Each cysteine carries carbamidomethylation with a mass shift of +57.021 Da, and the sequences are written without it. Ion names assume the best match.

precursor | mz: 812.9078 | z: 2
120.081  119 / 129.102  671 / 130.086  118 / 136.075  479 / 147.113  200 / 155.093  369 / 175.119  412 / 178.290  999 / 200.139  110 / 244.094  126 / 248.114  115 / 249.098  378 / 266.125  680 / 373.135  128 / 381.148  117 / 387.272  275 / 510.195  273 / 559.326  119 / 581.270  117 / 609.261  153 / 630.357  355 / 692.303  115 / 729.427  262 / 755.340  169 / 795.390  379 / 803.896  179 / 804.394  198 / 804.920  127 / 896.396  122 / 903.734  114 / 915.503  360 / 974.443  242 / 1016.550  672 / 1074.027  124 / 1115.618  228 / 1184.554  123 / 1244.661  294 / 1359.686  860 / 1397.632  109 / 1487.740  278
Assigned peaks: 175.119 y1, 387.272 y3, 559.326 y5, 630.357 y6, 729.427 y7, 915.503 y8, 1016.550 y9, 1115.618 y10, 1244.661 y11, 1359.686 y12, 1487.740 y13, 266.125 b2, 381.148 b3, 510.195 b4, 609.261 b5, 896.396 b7, 248.114 b2-H2O, 249.098 b2-NH3, 692.303 b6-H2O, 581.270 a5, 803.896 precursor-H2O++, 804.394 precursor-NH3++, 244.094 internal QD, 373.135 internal QDE
Peptide: HQDEVTWVAGDVIR, 0.99
PTMs: none
Calculated monoisotopic mass: 1623.8005 Da
Share of listed intensity explained: 60%
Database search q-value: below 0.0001
From protein: Structural maintenance of chromosomes flexible hinge domain-containing protein 1 (Smchd1, Q6P5D8)
Protein's organism: Mus musculus

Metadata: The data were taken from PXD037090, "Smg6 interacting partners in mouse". Source species: Mus musculus. The study asks how the NMD endonuclease SMG6 acts in male germ cells and whether it links to the chromatoid body and the piRNA pathway. Testis lysates from adult mice were immunoprecipitated with anti-SMG6, anti-SMG7 or rabbit IgG control, and the bound proteins were identified by mass spectrometry. Proteolysis: trypsin. These are HCD spectra acquired on LTQ Orbitrap Elite.